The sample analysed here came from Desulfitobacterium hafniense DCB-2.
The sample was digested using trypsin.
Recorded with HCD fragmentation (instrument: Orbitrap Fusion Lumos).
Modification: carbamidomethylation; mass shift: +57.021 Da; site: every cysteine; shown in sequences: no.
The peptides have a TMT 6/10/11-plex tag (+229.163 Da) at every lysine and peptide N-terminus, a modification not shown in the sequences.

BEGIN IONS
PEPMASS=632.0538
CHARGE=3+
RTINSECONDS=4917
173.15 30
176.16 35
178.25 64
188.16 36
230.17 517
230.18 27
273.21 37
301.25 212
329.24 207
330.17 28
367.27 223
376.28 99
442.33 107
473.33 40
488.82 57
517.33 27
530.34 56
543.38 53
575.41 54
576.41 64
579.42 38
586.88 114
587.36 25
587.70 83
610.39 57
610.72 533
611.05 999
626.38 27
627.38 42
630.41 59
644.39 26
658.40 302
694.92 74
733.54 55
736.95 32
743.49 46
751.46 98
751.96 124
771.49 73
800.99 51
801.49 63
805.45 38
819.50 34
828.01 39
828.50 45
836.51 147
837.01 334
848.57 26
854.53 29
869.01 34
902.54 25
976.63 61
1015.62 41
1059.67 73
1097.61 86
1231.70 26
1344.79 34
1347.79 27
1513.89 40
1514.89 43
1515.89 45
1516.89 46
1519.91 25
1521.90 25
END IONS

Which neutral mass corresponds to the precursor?
By the relation M = (m/z − 1.00728) × 3, M is 1893.140 Da.

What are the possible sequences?
VLTDLM[Oxidation]GADKK [99%]

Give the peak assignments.
230.17 → tag ion
301.25 → a1
329.24 → b1
330.17 → int LTD
367.27 → y2(2+)
376.28 → y1
442.33 → b2
488.82 → y5(2+)
543.38 → b3
610.72 → precursor-CH4SO(3+)
611.05 → precursor-CH4SO(3+)+i
626.38 → precursor-NH3(3+)
630.41 → a4
658.40 → b4
733.54 → y2
743.49 → a5
771.49 → b5
848.57 → y3
854.53 → b6-CH4SO
976.63 → y5
1059.67 → y6-CH4SO
1097.61 → b9-CH4SO

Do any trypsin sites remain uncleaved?
Yes, 1: after K10.

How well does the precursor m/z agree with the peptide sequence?
The theoretical m/z is 632.0477, which gives an error of +9.6 ppm.

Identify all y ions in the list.
y1, y2, y3 and y5.